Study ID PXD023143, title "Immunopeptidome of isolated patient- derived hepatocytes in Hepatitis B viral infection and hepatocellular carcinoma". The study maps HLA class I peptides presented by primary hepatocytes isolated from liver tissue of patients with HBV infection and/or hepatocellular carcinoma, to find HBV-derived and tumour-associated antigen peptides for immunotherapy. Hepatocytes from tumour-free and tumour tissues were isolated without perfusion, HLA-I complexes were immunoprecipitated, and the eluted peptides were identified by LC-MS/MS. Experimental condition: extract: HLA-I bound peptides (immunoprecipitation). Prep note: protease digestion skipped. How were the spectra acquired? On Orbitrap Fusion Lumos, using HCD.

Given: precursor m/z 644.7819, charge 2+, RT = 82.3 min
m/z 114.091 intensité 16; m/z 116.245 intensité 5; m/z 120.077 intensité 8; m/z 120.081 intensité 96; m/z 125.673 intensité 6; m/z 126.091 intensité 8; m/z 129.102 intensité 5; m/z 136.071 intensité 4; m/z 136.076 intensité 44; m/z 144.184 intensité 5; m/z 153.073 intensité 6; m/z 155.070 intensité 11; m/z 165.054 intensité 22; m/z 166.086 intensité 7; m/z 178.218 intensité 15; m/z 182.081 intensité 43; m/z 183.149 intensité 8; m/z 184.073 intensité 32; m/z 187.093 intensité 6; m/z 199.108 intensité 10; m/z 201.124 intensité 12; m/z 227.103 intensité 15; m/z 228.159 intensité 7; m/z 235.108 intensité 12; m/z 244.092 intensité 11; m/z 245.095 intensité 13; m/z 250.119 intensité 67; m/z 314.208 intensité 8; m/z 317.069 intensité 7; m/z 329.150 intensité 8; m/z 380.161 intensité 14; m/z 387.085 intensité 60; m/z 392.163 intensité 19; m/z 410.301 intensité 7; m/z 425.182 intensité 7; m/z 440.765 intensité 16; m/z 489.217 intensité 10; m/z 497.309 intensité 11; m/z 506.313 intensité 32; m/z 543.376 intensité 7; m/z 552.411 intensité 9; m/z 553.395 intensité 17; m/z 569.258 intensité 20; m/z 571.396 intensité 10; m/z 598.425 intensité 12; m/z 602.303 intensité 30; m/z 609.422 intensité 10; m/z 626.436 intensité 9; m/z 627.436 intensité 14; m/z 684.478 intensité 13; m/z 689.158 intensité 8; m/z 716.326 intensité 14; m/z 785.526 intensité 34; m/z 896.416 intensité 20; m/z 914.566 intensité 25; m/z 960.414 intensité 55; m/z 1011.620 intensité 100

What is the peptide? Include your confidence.
#1 M(+15.99)PFPIDQDFY (0.99)

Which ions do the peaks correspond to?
{"182.081": "y1", "329.150": "y2", "245.095": "b2", "392.163": "b3", "489.217": "b4", "602.303": "b5", "960.414": "b8", "896.416": "b8-CH4SO", "569.258": "int(PIDQD)", "716.326": "int(PIDQDF)", "120.081": "imm. F", "136.076": "imm. Y"}

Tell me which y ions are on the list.
y1 and y2.